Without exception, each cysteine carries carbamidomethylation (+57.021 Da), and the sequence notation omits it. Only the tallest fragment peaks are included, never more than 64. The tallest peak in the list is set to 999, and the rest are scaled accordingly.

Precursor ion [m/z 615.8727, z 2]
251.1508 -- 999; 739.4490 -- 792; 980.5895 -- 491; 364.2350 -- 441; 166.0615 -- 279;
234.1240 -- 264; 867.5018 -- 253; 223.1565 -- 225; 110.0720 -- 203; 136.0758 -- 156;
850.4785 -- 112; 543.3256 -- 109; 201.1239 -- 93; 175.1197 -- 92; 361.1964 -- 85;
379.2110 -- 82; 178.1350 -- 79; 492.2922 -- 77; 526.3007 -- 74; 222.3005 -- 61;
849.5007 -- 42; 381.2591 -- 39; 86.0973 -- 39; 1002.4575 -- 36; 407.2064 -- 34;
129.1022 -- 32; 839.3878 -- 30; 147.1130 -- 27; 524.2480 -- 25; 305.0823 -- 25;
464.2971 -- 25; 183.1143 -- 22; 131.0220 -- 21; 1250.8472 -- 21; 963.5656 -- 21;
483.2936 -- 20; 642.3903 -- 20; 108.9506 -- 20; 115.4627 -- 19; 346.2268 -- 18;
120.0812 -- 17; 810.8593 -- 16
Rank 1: LHLQPVPGITR (confident, 99%)
Monoisotopic mass: 1229.7244 Da; Precursor error: +5.2 ppm; Explained intensity: 74%; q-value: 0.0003; Measured neutral mass: 1229.731 Da; Stretches of unproven order: L1-H2, P7-T10
Fragment ions: 175.1197 = y1, 543.3256 = y5, 642.3903 = y6, 739.4490 = y7, 867.5018 = y8, 980.5895 = y9, 251.1508 = b2, 364.2350 = b3, 492.2922 = b4, 526.3007 = y5-NH3, 849.5007 = y8-H2O, 850.4785 = y8-NH3, 963.5656 = y9-NH3, 346.2268 = b3-H2O, 223.1565 = a2, 464.2971 = a4, 379.2110 = internal HLQ, 86.0973 = immonium L/I, 110.0720 = immonium H

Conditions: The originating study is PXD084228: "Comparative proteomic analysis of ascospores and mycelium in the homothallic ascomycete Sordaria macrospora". The sample was taken from Sordaria macrospora. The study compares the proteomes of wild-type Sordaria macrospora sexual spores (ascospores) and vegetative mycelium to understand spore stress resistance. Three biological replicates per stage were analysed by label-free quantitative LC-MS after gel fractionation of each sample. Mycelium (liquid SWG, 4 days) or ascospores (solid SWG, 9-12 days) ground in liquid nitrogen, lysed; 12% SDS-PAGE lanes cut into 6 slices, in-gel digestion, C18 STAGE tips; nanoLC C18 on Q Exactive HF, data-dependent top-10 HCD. Recorded for this sample: genotype: wild type; medium: SWG medium. Digest: trypsin. Mass spectrometer: Q Exactive HF. Fragmentation method: HCD.